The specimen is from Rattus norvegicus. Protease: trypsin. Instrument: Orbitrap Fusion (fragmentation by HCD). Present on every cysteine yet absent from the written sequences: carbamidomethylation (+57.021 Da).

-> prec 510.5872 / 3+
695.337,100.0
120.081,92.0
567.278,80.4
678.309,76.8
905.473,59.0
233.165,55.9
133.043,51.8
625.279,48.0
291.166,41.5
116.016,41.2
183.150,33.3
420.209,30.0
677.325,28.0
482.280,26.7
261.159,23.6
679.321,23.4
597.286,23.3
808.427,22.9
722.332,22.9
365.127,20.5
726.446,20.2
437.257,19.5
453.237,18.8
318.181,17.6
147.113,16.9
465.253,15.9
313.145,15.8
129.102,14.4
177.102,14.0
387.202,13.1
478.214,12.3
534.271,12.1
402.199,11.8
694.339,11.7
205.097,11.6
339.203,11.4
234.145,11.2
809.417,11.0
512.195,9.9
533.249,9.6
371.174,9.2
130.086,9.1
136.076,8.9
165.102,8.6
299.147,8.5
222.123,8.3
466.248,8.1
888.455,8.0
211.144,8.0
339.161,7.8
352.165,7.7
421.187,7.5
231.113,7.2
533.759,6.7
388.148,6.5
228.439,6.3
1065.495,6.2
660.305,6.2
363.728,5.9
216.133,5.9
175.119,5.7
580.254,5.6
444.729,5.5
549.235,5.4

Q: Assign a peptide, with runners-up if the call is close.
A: LFGFCPLQFEGSK
Estimated probability: 0.99

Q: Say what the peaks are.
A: 695.34 (y6); 120.08 (imm(F)); 567.28 (y5); 678.31 (y6-NH3); 905.47 (y8); 233.17 (a2); 133.04 (imm(C(cam))); 625.28 (b5); 291.17 (y3); 183.15 (PL-CO internal); 420.21 (y4); 677.33 (y6-H2O); 261.16 (b2); 597.29 (a5); 808.43 (y7); 722.33 (b6); 365.13 (GFC internal); 437.26 (a4); 453.24 (y8²⁺); 318.18 (b3); 147.11 (y1); 465.25 (b4); 129.10 (y1-H2O); 177.10 (FG-CO internal); 402.20 (y4-H2O); 694.34 (a6); 205.10 (FG internal); 339.20 (PLQ internal); 234.15 (y2); 512.20 (FGFC internal); 371.17 (CPL internal); 130.09 (y1-NH3); 211.14 (PL internal); 352.17 (FGF internal); 1065.50 (y9); 216.13 (y2-H2O); 444.73 (y8-NH3²⁺)

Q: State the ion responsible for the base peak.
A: The ion at m/z 695.337 is y6, corresponding to the last 6 residues (QFEGSK), charge 1+.